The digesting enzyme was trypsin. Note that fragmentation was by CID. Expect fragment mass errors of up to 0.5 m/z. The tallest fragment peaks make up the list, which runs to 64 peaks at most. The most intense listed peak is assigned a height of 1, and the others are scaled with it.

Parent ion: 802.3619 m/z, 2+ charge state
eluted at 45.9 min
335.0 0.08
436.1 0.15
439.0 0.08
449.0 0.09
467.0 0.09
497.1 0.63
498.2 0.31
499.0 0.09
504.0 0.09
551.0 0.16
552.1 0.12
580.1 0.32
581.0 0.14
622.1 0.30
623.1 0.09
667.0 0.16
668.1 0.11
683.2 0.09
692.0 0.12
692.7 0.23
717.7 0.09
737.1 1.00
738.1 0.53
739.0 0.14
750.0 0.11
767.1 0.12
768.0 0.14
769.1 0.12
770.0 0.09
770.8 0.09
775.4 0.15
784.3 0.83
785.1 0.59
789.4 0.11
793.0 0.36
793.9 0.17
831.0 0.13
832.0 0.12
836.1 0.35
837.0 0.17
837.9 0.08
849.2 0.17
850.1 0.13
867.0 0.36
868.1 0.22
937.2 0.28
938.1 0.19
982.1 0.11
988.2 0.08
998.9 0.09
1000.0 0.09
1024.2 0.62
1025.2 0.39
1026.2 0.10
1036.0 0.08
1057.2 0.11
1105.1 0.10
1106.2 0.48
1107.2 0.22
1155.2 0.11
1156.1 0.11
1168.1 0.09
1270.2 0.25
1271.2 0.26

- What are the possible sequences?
  GYIDMSTVDADTSTK
Confidence: 99%

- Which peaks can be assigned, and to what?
  y7 737.1; y10 1024.2; y7 isotope 738.1; y10 isotope 1025.2; b8 867.0; p-H2O++ 793.0; y8 836.1; b5 580.1; y6 622.1; y9 937.2; y12 isotope 1271.2; y12 1270.2; b8 isotope 868.1; y9 isotope 938.1; b8-H2O 849.2; y8 isotope 837.0; y5 551.0; b6 667.0; y4 436.1; b7 768.0; b5 isotope 581.0; b9 982.1; y11 1155.2; b4 449.0; b11 1168.1; y6 isotope 623.1; y3 335.0

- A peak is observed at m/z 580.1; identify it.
  m/z 580.1 is b5: the first 5 residues (GYIDM), charge 1+.

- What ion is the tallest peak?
  m/z: 737.1 | Ion: y7 | Description: the last 7 residues (DADTSTK), charge 1+

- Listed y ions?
  y3, y4, y5, y6, y7, y8, y9, y10, y11 and y12.